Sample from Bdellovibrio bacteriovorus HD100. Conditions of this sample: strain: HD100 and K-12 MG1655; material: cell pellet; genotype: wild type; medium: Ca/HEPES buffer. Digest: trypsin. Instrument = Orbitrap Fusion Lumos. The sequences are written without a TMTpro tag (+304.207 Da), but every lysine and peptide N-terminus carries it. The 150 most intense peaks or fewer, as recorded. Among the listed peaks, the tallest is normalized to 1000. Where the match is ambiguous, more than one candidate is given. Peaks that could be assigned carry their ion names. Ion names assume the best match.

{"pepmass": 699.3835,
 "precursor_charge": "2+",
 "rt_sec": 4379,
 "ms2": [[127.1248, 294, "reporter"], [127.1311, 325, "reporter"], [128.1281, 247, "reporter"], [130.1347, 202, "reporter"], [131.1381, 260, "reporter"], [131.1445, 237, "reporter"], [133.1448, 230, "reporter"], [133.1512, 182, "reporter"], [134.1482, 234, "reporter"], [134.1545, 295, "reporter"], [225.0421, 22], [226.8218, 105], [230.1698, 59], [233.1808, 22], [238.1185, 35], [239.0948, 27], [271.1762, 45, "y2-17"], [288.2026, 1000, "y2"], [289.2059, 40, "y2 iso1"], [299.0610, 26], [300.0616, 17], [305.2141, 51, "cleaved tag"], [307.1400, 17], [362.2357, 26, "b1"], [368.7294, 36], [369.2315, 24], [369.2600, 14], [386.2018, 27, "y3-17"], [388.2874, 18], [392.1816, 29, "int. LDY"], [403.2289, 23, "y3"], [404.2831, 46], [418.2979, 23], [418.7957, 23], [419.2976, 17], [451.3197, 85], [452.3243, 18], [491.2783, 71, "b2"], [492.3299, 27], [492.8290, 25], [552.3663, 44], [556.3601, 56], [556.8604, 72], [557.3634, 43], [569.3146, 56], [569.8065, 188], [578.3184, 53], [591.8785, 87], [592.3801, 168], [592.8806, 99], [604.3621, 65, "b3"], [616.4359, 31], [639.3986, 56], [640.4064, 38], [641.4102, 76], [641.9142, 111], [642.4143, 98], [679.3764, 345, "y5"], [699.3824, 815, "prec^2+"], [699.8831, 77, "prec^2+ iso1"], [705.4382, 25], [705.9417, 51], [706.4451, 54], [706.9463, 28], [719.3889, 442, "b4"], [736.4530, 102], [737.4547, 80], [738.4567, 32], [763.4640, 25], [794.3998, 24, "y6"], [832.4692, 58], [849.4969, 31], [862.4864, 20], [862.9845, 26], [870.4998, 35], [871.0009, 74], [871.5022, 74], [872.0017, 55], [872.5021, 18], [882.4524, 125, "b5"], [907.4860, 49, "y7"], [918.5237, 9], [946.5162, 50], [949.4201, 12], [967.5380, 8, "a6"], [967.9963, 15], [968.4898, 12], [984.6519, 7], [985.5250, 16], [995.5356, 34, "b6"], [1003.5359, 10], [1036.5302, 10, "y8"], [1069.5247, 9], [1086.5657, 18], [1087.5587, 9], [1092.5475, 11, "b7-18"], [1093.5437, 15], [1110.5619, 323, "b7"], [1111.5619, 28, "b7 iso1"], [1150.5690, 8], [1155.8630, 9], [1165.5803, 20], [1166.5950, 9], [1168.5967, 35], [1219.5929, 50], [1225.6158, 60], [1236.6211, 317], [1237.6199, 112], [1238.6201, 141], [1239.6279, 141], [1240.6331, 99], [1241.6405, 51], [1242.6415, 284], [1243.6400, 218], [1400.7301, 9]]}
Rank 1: GELDYLDLR [uncertain, 50%]; else GELDYIDLR [uncertain, 50%]
The I/L forms fit the peaks equally well.
Neutral mass: 1396.752 Da